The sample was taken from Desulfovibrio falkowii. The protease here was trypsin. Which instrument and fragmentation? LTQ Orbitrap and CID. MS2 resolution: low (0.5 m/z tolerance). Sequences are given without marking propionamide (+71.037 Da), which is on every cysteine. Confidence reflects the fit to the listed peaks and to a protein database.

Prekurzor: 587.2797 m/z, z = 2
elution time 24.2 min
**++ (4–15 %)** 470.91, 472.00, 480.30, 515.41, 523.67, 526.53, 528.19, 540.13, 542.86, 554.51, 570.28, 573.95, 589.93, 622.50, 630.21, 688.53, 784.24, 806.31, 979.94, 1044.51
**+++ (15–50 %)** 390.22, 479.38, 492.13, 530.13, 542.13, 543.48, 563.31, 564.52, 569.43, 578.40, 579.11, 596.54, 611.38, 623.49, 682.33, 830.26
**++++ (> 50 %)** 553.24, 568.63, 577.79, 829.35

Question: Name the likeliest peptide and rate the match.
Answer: SEKFEYGTGR (confidence 99%)

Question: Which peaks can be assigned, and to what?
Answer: 390.22 -> y4 | 553.24 -> y5 | 682.33 -> y6 | 829.35 -> y7 | 479.38 -> y8^2+ | 492.13 -> b4 | 784.24 -> b6 | 577.79 -> prec-18^2+ | 830.26 -> y7 M+1